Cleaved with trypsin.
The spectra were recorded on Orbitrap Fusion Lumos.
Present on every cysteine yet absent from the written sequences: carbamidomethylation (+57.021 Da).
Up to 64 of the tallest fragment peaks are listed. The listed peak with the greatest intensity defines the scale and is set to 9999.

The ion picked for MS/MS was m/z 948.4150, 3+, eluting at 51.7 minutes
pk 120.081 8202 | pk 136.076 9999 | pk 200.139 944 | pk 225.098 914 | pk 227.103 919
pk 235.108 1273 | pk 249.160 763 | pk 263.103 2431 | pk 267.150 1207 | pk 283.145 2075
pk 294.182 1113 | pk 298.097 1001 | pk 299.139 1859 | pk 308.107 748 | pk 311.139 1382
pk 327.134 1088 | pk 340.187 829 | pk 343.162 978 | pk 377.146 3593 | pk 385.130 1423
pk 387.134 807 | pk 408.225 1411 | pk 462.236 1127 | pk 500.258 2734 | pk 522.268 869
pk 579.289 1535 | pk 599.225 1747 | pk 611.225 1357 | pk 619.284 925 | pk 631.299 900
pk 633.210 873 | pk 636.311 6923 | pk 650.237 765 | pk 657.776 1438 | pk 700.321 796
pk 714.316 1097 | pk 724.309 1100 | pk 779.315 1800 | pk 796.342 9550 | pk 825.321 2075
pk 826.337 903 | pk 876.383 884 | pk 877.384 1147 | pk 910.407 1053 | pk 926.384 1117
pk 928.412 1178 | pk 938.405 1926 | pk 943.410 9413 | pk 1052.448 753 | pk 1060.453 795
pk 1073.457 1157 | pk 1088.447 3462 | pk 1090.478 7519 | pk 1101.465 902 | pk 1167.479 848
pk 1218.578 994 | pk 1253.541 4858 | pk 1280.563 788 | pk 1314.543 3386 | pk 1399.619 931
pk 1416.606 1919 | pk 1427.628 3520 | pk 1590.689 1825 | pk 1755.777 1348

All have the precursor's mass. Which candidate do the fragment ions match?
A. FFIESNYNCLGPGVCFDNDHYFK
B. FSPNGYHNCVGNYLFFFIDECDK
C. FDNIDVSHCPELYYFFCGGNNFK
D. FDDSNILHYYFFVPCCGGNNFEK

The peptide is FDNIDVSHCPELYYFFCGGNNFK (C). Number of matched b and y ions: 3 for A, 4 for B, 21 for C and 1 for D.

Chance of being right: 99%
Peak annotations: 120.08 = imm F, 136.08 = imm Y, 225.10 = internal-SH, 227.10 = internal-PE, 235.11 = a(2), 263.10 = b(2), 283.15 = internal-YF-CO, 294.18 = y(2), 298.10 = internal-HC, 299.14 = internal-YY-CO, 308.11 = internal-FC, 311.14 = internal-YF, 327.13 = internal-YY, 340.19 = internal-PEL, 343.16 = internal-DNI, 377.15 = b(3), 385.13 = internal-SHC, 387.13 = internal-CPE, 408.23 = y(3), 522.27 = y(4), 579.29 = y(5), 619.28 = y(6)-NH3, 636.31 = y(6), 657.78 = b(11)^2, 714.32 = b(12)^2, 779.32 = y(7)-NH3, 796.34 = y(7), 877.38 = b(14)^2, 910.41 = b(8)-H2O, 926.38 = y(8)-NH3, 928.41 = b(8), 943.41 = y(8), 1060.45 = a(9), 1073.46 = y(9)-NH3, 1088.45 = b(9), 1090.48 = y(9), 1167.48 = b(10)-H2O, 1253.54 = y(10), 1314.54 = b(11), 1416.61 = y(11), 1427.63 = b(12), 1590.69 = b(13), 1755.78 = y(14)